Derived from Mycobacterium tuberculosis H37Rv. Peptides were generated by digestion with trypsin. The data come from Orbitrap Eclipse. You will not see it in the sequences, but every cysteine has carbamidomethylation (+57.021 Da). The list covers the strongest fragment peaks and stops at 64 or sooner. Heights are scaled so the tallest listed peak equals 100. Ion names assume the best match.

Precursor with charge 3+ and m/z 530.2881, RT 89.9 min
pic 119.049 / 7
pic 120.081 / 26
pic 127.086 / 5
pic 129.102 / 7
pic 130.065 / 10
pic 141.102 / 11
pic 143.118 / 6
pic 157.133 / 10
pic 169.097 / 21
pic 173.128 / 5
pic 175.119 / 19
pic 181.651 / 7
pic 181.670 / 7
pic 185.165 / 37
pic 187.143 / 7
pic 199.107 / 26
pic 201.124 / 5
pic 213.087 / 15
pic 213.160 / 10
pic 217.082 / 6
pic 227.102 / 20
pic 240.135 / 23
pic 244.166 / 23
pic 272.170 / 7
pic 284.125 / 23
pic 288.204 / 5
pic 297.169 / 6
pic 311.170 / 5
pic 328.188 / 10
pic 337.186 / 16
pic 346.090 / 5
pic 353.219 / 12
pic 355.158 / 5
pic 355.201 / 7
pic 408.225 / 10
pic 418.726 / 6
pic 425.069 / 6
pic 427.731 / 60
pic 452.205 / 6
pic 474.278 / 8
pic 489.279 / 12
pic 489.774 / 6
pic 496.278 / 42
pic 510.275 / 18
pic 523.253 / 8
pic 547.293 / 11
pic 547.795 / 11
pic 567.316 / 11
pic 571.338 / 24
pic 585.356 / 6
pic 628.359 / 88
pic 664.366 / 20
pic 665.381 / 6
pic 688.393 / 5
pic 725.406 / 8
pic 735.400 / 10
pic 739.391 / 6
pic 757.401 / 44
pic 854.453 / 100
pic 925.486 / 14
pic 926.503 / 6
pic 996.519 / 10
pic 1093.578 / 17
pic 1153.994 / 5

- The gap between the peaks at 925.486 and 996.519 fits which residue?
  The step is 71.033; alanine (A) has residue mass 71.037 and matches it.

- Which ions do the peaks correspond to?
  175.119 (y1), 288.204 (y2), 474.278 (y3), 571.338 (y4), 628.359 (y5), 757.401 (y6), 854.453 (y7), 427.731 (y7++), 925.486 (y8), 996.519 (y9), 1093.578 (y10), 547.293 (y10++), 213.160 (b2), 328.188 (b3), 496.278 (b5), 664.366 (b7), 735.400 (b8), 739.391 (y6-H2O), 418.726 (y7-H2O++), 185.165 (a2), 141.102 (internal PA-CO), 169.097 (internal PA), 199.107 (internal PE-CO), 213.087 (internal DP), 227.102 (internal PE), 240.135 (internal APA), 284.125 (internal DPA), 311.170 (internal APAA), 337.186 (internal PAPA), 355.158 (internal APEG), 408.225 (internal PAPAA), 523.253 (internal PAAPEG), 547.795 (y10++ isotope)

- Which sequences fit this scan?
  LVDPAPAAPEGPWLR (confidence 99%)

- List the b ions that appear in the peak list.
  b2, b3, b5, b7 and b8.

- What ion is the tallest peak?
  The ion at m/z 854.453 is y7, corresponding to the last 7 residues (PEGPWLR), charge 1+.

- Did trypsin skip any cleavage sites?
  None present.